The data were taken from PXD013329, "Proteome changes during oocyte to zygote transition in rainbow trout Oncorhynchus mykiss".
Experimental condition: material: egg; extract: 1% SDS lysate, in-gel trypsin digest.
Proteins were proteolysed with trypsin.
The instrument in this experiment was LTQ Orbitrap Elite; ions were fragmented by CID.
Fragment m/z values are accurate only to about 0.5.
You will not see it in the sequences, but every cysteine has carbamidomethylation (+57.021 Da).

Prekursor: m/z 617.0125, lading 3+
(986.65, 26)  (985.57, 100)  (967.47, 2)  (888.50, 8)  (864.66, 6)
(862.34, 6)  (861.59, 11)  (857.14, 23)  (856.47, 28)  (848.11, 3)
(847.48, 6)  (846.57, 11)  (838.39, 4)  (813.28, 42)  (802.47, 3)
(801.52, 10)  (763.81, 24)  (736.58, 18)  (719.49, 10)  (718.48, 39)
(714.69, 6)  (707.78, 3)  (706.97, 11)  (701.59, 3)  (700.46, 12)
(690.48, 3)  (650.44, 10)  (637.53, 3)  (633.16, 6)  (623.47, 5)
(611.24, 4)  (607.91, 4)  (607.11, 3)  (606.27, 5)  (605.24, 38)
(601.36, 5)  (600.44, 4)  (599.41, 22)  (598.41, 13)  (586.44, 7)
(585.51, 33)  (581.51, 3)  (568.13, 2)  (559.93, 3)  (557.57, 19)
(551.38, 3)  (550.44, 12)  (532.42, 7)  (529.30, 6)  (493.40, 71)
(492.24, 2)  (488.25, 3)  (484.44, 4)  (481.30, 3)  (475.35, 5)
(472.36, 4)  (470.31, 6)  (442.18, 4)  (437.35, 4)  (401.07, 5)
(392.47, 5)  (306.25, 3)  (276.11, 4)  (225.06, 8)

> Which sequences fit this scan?
HSVLISVKPSSEPAIER
Posterior probability: 99%

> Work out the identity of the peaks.
b3-H2O 306.25, b4 437.35, y9 2+ 493.40, b5-H2O 532.42, b5 550.44, b5 isotope 551.38, y10 2+ 557.57, y5 585.51, y5 isotope 586.44, b6 637.53, y12 2+ 650.44, y13 2+ 706.97, b7-H2O 718.48, b7-H2O isotope 719.49, b7 736.58, y14 2+ 763.81, y7 801.52, y7 isotope 802.47, y15 2+ 813.28, b8-H2O 846.57, b8-H2O isotope 847.48, y16 2+ 856.47, b8 864.66, y8 888.50, y9 985.57, y9 isotope 986.65

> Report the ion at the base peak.
m/z: 985.57 | Ion: y9 | Description: the last 9 residues (PSSEPAIER), charge 1+

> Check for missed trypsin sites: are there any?
No site was missed.

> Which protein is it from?
Phosvitin (A0A8K9ULK4), residues 1014 to 1030 (other genes whose proteins hold it: 17).

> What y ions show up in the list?
y5, y7, y8, y9, y10, y12, y13, y14, y15 and y16.